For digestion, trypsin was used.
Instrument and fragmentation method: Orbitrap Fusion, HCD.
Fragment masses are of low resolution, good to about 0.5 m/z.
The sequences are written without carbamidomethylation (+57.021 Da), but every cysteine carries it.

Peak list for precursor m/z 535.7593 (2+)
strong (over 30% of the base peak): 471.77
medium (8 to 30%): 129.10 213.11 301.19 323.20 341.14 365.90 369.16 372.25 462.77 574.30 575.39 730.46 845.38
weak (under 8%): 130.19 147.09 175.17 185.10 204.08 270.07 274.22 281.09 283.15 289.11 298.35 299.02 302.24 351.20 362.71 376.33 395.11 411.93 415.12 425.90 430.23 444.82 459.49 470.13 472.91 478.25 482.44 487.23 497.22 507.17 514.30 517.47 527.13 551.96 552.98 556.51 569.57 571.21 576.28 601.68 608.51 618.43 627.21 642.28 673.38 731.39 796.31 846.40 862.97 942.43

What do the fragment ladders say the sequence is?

A precursor at m/z 535.7593 with charge 2+ means a neutral mass of 1069.504 Da.

Take water plus a proton (19.018) as the start and read the y series from the C-terminus:
y1 147.09: +128.07 = K/Q
y2 204.08: +56.99 = G
y3 301.19: +97.11 = P
y4 372.25: +71.06 = A
y5 487.23: +114.98 = D
y6 574.30: +87.07 = S
y7 673.38: +99.08 = V
y8 730.46: +57.08 = G
y9 845.38: +114.92 = D
y10 942.43: +97.05 = P
How far from the last y ion to MH+? 128.08 = maybe K/Q, or A + G; order not shown

b ions in order from the N-terminus, measured from a proton (1.007):
b? 129.10: +128.09 = maybe K/Q, or A + G; order not shown
b? 341.14: +212.04 = maybe D + P, or L/I + V; order not shown
b? 497.22: +156.08 = maybe R, or G + V; order not shown

Result: [128.09]PDGVSDAPG(K/Q), incomplete where a mass is shown.

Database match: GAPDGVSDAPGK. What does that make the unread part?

Gap 128.09 -> GA (128.059)
Whole peptide: calculated 1069.504 Da, measured 1069.504.

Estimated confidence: 0.99
Peak annotations: 129.10 b2+ | 147.09 y1+ | 204.08 y2+ | 283.15 y3-H2O+ | 301.19 y3+ | 323.20 b4-H2O+ | 341.14 b4+ | 365.90 y8++ | 372.25 y4+ | 462.77 y10-H2O++ | 471.77 y10++ | 487.23 y5+ | 497.22 b6+ | 574.30 y6+ | 575.39 y6+ M+1 | 673.38 y7+ | 730.46 y8+ | 731.39 y8+ M+1 | 845.38 y9+ | 846.40 y9+ M+1 | 942.43 y10+